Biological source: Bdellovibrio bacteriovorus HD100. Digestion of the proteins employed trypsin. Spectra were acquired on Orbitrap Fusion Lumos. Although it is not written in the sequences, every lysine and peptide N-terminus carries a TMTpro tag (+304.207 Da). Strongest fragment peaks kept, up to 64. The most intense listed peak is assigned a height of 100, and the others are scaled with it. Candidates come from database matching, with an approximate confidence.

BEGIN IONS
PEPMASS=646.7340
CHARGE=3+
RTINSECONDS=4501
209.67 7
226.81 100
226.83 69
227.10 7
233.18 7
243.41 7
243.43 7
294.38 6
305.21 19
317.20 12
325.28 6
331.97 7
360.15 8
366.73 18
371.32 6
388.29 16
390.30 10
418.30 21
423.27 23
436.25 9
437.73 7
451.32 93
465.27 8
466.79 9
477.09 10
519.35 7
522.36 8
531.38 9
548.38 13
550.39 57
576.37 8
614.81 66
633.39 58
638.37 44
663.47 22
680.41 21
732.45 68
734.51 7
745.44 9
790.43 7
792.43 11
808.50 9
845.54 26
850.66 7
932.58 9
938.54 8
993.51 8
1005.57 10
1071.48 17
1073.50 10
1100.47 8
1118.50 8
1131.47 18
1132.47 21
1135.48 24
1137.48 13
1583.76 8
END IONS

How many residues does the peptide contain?
It has 13 residues.

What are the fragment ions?
451.32 is y1, 550.39 is y2, 663.47 is y3, 734.51 is y4, 633.39 is b3, 732.45 is b4, 845.54 is b5, 932.58 is b6, 360.15 is internal SSAN, 305.21 is intact tag

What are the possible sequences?
* SIQVISSANALVK (prob. 99%)

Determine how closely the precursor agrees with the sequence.
Since the calculated m/z is 646.7342, the error works out to -0.3 ppm.

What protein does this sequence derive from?
Large Ala/Glu-rich protein (Bd1169, Q6MNR9), residues 717 to 729.

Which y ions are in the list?
y1, y2, y3 and y4.

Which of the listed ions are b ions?
b3, b4, b5 and b6.